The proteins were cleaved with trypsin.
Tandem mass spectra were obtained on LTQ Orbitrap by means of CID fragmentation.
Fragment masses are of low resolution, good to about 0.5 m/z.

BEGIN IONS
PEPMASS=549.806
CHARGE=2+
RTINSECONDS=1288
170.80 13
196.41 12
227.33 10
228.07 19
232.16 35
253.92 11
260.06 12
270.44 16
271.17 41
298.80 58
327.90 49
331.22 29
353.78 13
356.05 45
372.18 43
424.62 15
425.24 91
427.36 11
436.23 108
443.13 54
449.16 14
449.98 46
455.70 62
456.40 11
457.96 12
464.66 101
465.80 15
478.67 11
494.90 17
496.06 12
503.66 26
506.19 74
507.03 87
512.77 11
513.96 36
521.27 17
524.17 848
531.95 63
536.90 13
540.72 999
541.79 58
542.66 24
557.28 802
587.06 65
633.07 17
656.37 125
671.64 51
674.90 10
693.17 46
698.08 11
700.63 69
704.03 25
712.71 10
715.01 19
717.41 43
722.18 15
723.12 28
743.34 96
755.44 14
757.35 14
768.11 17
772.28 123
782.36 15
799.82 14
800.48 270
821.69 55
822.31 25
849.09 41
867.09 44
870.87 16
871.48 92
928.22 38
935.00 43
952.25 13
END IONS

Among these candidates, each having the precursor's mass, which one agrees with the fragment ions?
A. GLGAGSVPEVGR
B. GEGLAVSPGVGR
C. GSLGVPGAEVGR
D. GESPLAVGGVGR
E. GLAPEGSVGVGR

The peptide is GLGAGSVPEVGR (A).

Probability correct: 90%
Explained peaks: 232.16 (y2) | 271.17 (a4) | 331.22 (y3) | 356.05 (b5) | 372.18 (y7++) | 425.24 (b6-H2O) | 436.23 (y9++) | 464.66 (y10++) | 524.17 (b7-H2O) | 540.72 (parent-H2O++) | 557.28 (y5) | 656.37 (y6) | 743.34 (y7) | 800.48 (y8) | 871.48 (y9)